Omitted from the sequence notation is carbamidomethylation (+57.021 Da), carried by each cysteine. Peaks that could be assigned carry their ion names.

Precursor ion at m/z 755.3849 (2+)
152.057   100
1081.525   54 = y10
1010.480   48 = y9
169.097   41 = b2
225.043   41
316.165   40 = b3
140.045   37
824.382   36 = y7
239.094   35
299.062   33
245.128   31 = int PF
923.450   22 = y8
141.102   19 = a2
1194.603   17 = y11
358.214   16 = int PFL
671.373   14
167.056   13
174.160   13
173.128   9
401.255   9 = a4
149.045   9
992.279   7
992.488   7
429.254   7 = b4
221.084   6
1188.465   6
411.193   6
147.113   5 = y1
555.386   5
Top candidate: APFLASVSTDCTIK
Confidence in the match: 0.99
Runners-up: -
Elemental formula: C66H108N16O22S
Calculated mass: 1508.7545 Da
Mass error: +0.5 ppm
Backbone bonds with an ion: 7 of 13
From protein: U3 small nucleolar RNA-associated protein 13 C-terminal domain-containing protein (CELE_Y53C12B.1, O18215)
Protein's organism: Caenorhabditis elegans

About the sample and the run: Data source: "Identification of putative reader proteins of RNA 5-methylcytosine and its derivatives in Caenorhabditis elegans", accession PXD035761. Sample from Caenorhabditis elegans. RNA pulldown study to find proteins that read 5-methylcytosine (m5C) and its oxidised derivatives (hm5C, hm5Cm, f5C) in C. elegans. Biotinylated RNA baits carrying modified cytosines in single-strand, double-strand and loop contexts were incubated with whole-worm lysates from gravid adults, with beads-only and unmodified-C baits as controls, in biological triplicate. Experimental condition: material: whole worm lysate, RNA bait pulldown; time: gravid adult; medium: NGM plates with E. coli HB101. For digestion, trypsin was used. Source instrument: Q Exactive. The software merged each recognised isotope cluster into one peak at charge 1.